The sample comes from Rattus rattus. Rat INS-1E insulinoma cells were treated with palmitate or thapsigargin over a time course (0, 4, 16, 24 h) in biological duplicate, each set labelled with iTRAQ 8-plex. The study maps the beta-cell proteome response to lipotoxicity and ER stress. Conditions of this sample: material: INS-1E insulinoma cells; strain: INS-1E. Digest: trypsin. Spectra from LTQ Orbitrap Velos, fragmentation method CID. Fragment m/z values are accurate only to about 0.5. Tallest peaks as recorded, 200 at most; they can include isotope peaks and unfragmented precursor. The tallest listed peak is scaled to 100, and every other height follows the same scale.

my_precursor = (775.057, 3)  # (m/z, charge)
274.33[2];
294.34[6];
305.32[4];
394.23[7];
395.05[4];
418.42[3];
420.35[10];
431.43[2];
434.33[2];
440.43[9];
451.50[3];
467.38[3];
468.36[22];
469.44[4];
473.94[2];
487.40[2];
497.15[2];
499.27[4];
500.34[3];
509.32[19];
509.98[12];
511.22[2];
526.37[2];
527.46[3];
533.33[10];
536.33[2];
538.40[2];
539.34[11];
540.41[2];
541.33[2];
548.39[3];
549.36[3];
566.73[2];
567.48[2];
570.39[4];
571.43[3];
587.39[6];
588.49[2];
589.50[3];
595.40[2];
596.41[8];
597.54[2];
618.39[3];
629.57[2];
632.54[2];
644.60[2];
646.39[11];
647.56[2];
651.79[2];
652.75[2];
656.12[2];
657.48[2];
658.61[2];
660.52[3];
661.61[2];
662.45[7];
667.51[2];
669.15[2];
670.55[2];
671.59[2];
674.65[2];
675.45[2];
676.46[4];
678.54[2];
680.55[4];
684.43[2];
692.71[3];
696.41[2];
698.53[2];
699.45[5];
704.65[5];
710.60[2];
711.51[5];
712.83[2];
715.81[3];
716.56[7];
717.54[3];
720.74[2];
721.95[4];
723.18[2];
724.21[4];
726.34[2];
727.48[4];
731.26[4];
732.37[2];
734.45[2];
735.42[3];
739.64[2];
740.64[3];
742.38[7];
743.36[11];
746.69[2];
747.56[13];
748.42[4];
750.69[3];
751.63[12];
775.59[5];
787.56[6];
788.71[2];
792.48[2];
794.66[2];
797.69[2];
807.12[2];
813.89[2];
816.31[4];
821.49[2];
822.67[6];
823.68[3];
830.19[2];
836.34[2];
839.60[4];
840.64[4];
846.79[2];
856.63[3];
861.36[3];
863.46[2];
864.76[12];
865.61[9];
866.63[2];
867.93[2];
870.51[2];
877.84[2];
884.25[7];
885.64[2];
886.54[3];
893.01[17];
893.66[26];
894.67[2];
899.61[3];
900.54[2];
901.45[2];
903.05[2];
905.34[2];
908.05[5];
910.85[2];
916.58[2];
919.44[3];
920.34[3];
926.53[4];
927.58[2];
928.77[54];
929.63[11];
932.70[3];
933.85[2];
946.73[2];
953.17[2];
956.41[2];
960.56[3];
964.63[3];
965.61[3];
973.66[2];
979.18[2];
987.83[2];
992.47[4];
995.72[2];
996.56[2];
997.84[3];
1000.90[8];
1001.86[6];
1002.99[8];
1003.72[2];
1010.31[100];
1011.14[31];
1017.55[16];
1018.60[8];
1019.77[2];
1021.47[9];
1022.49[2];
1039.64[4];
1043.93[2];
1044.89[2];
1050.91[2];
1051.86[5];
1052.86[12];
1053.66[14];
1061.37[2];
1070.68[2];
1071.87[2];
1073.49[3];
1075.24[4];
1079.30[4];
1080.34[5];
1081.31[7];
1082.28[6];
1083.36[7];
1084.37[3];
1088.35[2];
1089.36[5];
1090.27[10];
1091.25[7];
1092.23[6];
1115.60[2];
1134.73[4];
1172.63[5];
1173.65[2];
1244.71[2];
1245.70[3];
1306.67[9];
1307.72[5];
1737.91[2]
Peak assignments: 787.56 -> y8 | 1017.55 -> y10 | 509.32 -> y10^2+ | 751.63 -> y16^2+ | 864.76 -> y18^2+ | 893.01 -> y19^2+ | 928.77 -> y20^2+ | 468.36 -> b1 | 539.34 -> b2 | 964.63 -> b7 | 1021.47 -> b8 | 1134.73 -> b9 | 1306.67 -> b11 | 440.43 -> a1 | 469.44 -> b1 13C | 540.41 -> b2 13C | 788.71 -> y8 13C | 1018.60 -> y10 13C | 1022.49 -> b8 13C | 1307.72 -> b11 13C
Proposed sequence: (+304.21)-YAGPEAAGLGDTEAEAGGRAR - 0.99
PTMs: an iTRAQ 8-plex tag on the N-terminus
Chemical formula: C90[13C]7H155N30[15N]O35
Matched intensity: 22%
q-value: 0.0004
Source protein: ATP-dependent RNA helicase (Ddx51, A0A0G2K4S4)
Observed mass: 2322.149 Da
Order taken from the database: P4-E5, G10-D11, T12-E13, A14-R21